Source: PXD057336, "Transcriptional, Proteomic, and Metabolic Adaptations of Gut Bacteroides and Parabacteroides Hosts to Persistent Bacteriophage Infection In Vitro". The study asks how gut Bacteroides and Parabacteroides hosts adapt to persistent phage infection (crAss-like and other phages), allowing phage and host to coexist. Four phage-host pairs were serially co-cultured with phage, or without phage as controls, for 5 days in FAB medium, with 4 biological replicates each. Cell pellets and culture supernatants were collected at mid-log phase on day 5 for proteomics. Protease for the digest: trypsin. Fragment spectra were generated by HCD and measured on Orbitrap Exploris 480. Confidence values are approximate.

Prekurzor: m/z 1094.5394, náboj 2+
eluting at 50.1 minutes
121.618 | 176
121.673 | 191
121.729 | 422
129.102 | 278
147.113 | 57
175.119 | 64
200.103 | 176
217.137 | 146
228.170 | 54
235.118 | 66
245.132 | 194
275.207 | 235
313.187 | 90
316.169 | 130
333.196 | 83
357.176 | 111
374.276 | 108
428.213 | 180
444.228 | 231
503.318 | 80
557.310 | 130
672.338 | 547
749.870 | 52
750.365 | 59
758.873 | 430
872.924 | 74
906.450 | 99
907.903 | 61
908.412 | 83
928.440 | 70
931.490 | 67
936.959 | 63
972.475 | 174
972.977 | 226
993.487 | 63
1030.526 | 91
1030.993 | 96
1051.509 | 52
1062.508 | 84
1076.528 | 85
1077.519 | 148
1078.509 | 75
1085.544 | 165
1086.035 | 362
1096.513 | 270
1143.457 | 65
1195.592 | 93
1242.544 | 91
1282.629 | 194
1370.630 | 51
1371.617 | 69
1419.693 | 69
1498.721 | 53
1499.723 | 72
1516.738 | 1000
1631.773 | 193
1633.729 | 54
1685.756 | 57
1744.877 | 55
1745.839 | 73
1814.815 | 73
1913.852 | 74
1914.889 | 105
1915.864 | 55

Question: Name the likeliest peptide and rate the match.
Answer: {"MLAQLDPHSTYNNAEEVKK": "99%"}

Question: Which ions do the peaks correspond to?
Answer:
1516.74 y13
672.34 b6
758.87 y13++
1086.04 parent-NH3++
129.10 y1-H2O
275.21 y2
444.23 b4
972.98 y17++ isotope
245.13 b2
1282.63 y11
1631.77 y14
428.21 int. AQLD
200.10 int. AQ
972.48 y17++
217.14 a2
316.17 b3
557.31 b5
357.18 int. QLD
374.28 y3
906.45 b8
1195.59 y10
313.19 int. LAQ
1076.53 b10-H2O
908.41 b16++ isotope
503.32 y4
1913.85 b17
872.92 y15++
1814.82 b16
1499.72 y13-NH3
928.44 y16-NH3++
1419.69 y12
931.49 y8
235.12 int. PH
936.96 y16++
993.49 b9
907.90 b16++
750.37 y13-NH3++
147.11 y1
1685.76 b15
228.17 int. VK
1498.72 y13-H2O
749.87 y13-H2O++

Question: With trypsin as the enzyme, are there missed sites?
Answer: 1: after K18.

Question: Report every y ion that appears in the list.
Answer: y1, y2, y3, y4, y8, y10, y11, y12, y13, y14, y15, y16 and y17.

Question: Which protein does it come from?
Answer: S41 family peptidase (DWX27_11865, A0A3E4L2W5, Bacteroides intestinalis), residues 60 to 78; it is shared, with other genes numbering 5.

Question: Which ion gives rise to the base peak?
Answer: The identity of the m/z 1516.738 peak is y13: the last 13 residues (PHSTYNNAEEVKK), charge 1+.